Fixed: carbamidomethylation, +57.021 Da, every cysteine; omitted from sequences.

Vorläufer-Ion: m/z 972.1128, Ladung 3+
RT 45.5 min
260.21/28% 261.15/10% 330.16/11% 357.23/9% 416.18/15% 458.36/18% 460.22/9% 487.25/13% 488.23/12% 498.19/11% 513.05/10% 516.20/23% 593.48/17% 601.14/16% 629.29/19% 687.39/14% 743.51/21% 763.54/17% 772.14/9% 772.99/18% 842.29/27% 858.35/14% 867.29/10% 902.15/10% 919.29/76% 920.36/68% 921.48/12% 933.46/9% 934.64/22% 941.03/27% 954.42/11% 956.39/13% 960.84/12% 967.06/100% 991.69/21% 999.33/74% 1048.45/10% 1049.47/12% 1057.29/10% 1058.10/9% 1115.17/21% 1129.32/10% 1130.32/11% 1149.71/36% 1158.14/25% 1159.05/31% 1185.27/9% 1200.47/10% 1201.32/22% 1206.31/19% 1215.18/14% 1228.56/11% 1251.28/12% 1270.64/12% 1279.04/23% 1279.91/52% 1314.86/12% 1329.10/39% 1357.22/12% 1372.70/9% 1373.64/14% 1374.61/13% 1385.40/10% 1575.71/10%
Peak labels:
* 260.21 = y2
* 416.18 = y4
* 487.25 = y5
* 687.39 = y7
* 933.46 = y9
* 1048.45 = y10
* 593.48 = y11²⁺
* 772.14 = y14²⁺
* 858.35 = y16²⁺
* 919.29 = b8
* 460.22 = b8²⁺
* 1200.47 = b11
* 629.29 = b12²⁺
* 1372.70 = b13
* 991.69 = b18²⁺
* 1057.29 = b19²⁺
* 743.51 = b20³⁺
* 1158.14 = b21²⁺
* 999.33 = b9-NH3
* 601.14 = b11²⁺ or b5-NH3
Likeliest peptide: NAFERGEDPLAGDQNDHDMDSIAGVLK (99%)
Mods: none; Formula: C121H188N36O46S; Precursor mass error: -1.1 ppm; Protein match: SLIT-ROBO Rho GTPase-activating protein 2 (SRGAP2, O75044); Location: 540-566; Residues the ladder does not order: N1-D8, P9-A11, Q14-D16, G24-V25, L26-K27

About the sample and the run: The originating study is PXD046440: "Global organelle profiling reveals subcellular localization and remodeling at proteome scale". The study's record names Homo sapiens and Human coronavirus OC43. Recorded for this sample: strain: HEK293; material: cells. Protein cleavage by trypsin. Spectra were acquired by HCD fragmentation; the instrument was Orbitrap Fusion Lumos. MS2 resolution: low (0.5 m/z tolerance).